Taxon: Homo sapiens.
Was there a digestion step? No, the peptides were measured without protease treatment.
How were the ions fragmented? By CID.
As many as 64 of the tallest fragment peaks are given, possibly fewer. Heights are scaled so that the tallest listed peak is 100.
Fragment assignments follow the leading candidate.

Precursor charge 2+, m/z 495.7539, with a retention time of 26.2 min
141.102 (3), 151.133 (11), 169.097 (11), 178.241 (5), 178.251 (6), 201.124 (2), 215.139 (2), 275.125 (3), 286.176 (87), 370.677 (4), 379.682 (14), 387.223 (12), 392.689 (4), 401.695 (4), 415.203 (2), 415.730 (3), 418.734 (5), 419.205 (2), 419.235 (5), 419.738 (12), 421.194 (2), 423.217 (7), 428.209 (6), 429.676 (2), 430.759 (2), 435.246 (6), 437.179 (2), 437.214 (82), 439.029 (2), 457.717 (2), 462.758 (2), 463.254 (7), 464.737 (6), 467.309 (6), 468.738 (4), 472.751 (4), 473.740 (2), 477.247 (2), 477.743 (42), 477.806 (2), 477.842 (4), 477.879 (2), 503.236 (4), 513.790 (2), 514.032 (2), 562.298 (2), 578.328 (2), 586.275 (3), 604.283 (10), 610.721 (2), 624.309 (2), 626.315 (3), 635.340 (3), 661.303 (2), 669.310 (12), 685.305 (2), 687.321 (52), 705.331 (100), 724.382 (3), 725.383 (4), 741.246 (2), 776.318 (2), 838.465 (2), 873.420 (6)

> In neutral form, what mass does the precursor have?
989.493 Da; that is (m/z − 1.00728) times 2.

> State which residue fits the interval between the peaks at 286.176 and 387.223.
A residue mass of 101.048, that of threonine (T), matches the observed gap of 101.047.

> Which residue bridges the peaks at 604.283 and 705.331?
The interval measures 101.048 and matches threonine (T), residue mass 101.048.

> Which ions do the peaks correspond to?
286.176	y3
387.223	y4
275.125	b2
503.236	b4
604.283	b5
705.331	b6
401.695	b7(2+)
873.420	b8
437.214	b8(2+)
586.275	b5-H2O
687.321	b6-H2O
392.689	b7-H2O(2+)
428.209	b8-H2O(2+)
141.102	int. PA-CO
169.097	int. PA
215.139	int. LT

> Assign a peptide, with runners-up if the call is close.
HHDLTTPAV
Confidence in the match: 0.99

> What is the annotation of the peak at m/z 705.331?
The ion observed at m/z 705.331 is b6. It represents the first 6 residues (HHDLTT), charge 1+.

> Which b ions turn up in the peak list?
b2, b4, b5, b6, b7 and b8.